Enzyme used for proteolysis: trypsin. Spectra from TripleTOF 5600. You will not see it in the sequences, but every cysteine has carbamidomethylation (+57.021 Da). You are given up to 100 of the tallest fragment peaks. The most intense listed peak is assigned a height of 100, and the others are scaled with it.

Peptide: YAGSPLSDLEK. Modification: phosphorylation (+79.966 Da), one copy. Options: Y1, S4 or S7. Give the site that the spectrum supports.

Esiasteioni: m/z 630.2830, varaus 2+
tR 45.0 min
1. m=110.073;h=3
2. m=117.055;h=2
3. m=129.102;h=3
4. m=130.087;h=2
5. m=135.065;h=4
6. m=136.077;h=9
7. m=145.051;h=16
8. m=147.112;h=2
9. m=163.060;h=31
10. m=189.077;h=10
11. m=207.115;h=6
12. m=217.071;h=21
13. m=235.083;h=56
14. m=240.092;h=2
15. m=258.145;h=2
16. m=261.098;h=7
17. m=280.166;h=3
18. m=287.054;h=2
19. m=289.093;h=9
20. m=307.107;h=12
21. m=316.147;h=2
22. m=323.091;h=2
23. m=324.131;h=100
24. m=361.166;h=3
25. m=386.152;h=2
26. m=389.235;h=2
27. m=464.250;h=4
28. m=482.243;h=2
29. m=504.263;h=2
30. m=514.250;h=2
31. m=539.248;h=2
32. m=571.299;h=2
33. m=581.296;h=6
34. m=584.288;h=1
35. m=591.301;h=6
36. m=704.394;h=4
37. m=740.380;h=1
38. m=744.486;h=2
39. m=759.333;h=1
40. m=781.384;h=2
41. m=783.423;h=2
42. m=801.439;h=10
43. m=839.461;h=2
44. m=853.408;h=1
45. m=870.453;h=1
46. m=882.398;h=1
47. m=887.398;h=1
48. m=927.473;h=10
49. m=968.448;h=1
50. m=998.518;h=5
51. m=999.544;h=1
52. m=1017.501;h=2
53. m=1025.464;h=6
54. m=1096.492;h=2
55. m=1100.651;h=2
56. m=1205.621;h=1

The site of modification is S4; the peptide is YAGS[+79.9663]PLSDLEK. S4 accounts for y8 at 968.448, y9 at 1025.464 and y10 at 1096.492, which Y1 cannot do. Evidence: y5 at 591.301, y6 at 704.394 and y7 at 801.439. Fits S4. Does not fit S7.

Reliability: near certain
Marked peaks:
mz,ion
147.112,y1
389.235,y3
504.263,y4
591.301,y5
704.394,y6
801.439,y7
968.448,y8
1025.464,y9
1096.492,y10
129.102,y1-H2O
130.087,y1-NH3
258.145,y2-H2O
783.423,y7-H2O
870.453,y8-H3PO4
927.473,y9-H3PO4
464.250,y9-H3PO4(2+)
998.518,y10-H3PO4
207.115,a2
581.296,parent-H3PO4(2+)
136.077,imm(Y)